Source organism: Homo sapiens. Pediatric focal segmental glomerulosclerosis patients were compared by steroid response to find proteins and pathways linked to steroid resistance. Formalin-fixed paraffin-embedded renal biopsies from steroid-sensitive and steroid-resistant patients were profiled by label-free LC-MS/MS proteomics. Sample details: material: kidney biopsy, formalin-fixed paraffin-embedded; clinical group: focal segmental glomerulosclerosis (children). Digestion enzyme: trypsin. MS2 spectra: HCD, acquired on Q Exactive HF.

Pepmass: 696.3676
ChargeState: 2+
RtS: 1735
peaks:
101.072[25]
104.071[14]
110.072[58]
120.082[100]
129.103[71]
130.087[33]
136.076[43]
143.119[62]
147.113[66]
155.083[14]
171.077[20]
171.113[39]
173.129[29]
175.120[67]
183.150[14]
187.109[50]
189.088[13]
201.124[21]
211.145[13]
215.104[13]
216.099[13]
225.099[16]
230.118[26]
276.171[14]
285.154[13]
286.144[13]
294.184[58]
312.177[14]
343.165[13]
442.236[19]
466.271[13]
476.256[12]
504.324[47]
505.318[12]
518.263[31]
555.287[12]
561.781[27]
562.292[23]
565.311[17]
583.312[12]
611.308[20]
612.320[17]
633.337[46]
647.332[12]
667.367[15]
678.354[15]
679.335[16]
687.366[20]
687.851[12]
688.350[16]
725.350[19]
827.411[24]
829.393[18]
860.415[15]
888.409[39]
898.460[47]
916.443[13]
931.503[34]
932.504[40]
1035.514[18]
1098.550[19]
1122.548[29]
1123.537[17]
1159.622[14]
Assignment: GLVSHAC[+57.0215]YPLFK (99%)
Modifications: carbamidomethylation on C7 | Molecular formula: C65H98N16O16S | Precursor mass error: +10.0 ppm | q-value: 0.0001 | Taxon: Homo sapiens | Measured neutral mass: 1390.721 Da | Residues the ladder does not order: G1-L2, P9-L10
Assigned peaks:
y(1) +K: 147.113
y(2) +F: 294.184
y(4) +PL: 504.324
y(6) +C[+57.0215]Y: 827.411
y(7) +A: 898.460
y(8) +H: 1035.514
y(8) 2+: 518.263
y(9) +S: 1122.548
y(9) 2+: 561.781
y(10) 2+ +V: 611.308
b(2) +GL: 171.113
b(6): 565.311
b(7) +C[+57.0215]: 725.350
b(8) +Y: 888.409
b(10) +PL: 1098.550
y(1)-H2O: 129.103
y(1)-NH3: 130.087
y(2)-H2O: 276.171
b(5)-H2O: 476.256
a(2): 143.119
a(8): 860.415
prec-H2O 2+: 687.366
prec-NH3 2+: 687.851
int(PL-CO): 183.150
int(VS): 187.109
int(PL): 211.145
int(SH): 225.099
H immonium: 110.072
F immonium: 120.082
Y immonium: 136.076
prec-NH3 2+ isotope: 688.350